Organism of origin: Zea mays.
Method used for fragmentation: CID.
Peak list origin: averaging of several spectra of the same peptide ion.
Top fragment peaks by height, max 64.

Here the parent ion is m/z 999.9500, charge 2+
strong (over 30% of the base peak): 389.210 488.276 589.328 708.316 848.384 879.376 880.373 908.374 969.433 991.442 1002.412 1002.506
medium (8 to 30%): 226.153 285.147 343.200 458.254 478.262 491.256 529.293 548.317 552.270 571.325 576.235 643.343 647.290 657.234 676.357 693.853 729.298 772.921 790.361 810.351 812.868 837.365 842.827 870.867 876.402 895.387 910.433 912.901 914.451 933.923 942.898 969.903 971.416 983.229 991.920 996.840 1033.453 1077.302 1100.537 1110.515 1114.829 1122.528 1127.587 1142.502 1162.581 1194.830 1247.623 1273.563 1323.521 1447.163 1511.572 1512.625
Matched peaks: 226.153: y2-H2O, 389.210: b3, 478.262: y4, 488.276: b4, 571.325: b5-H2O, 576.235: y10^2+, 589.328: b5, 676.357: b6, 708.316: y6, 837.365: y7, 848.384: b8, 870.867: y16-NH3^2+, 879.376: y16^2+, 908.374: y8, 991.442: p-NH3^2+, 1162.581: b11, 1273.563: b12-H2O, 1323.521: y12, 1511.572: y14
Match: LQFVTSGDNEAEDDFSPK - 99%
Mods: none; Monoisotopic mass: 1997.8854 Da; Explained intensity: 39%; Bond coverage: 10 of 17; Residues the ladder does not order: L1-Q2, G7-D8, N9-E10, F15-K18